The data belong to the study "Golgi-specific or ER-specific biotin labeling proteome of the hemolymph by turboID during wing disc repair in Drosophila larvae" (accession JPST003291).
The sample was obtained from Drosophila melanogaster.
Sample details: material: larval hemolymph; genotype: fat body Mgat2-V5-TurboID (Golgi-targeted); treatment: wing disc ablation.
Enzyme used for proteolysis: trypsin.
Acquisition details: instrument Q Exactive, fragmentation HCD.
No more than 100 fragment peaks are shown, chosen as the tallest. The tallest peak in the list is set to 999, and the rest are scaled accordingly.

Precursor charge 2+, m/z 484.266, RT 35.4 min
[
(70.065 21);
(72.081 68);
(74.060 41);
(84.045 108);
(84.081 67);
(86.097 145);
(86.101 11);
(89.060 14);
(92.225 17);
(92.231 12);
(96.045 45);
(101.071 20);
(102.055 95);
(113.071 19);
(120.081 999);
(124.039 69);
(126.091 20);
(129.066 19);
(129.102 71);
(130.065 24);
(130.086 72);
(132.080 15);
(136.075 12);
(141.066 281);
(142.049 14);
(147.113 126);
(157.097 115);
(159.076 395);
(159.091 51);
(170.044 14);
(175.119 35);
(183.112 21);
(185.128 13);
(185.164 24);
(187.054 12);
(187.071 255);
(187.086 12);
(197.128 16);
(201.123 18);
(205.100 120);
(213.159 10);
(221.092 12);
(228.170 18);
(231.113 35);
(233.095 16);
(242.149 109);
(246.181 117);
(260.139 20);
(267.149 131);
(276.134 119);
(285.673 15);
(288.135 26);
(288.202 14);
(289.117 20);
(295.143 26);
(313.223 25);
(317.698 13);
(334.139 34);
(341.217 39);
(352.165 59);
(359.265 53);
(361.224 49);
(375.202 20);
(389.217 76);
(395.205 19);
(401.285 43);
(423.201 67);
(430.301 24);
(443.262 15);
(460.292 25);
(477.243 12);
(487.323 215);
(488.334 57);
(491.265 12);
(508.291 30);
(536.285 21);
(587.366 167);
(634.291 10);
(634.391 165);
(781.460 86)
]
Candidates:
- GEFFGALVK [99%]
Theoretical neutral mass: 966.5175 Da
Matched intensity: 69%
Fragment assignments: 72.081 (imm V); 84.045 (imm E-H2O); 84.081 (imm K-NH3); 86.097 (imm L/I); 101.071 (int GA-CO); 102.055 (imm E); 120.081 (imm F); 129.066 (int GA); 129.102 (y1-H2O); 130.086 (y1-NH3); 147.113 (y1); 159.076 (a2); 185.128 (int AL); 185.164 (int LV-CO); 187.071 (b2); 213.159 (int LV); 228.170 (y2-H2O); 242.149 (int GAL); 246.181 (y2); 267.149 (int FF-CO); 276.134 (int FGA); 295.143 (int FF); 317.698 (y6++); 334.139 (b3); 341.217 (int GALV); 352.165 (int FFG); 359.265 (y3); 389.217 (int FGAL); 423.201 (int FFGA); 430.301 (y4); 487.323 (y5); 634.391 (y6); 781.460 (y7)